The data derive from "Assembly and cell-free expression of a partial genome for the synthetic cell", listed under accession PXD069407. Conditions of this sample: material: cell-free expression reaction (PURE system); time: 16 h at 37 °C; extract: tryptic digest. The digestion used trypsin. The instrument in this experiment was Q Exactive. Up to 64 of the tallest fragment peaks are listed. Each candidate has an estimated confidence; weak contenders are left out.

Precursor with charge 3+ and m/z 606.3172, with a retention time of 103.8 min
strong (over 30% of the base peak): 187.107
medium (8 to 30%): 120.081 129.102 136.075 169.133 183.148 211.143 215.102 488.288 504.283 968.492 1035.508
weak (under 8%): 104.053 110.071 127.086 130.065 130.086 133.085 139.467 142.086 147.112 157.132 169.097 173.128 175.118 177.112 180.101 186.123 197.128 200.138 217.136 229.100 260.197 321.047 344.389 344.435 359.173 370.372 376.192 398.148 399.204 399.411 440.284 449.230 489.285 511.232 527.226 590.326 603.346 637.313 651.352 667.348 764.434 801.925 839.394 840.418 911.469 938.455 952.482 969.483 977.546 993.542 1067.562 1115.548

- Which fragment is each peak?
  * 147.112 = y1
* 260.197 = y2
* 488.288 = y4
* 651.352 = y5
* 764.434 = y6
* 977.546 = y8
* 801.925 = y13(2+)
* 215.102 = b2
* 129.102 = y1-18
* 130.086 = y1-17
* 187.107 = a2
* 229.100 = internal-PM
* 527.226 = internal-LM(ox)EH
* 104.053 = imm. M
* 110.071 = imm. H
* 136.075 = imm. Y

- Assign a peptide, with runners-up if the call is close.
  {"DVLM(ox)EHVNVLYPMLK": "99%"}
Likely interfering peptide: TGAFHAAIAAGVPIIPVCVSTTSNK/4 at m/z 607.08, with y6 637.313, y8 839.394, b10 911.469, y9 938.455, b11 968.492, y10 1035.508, b12 1067.562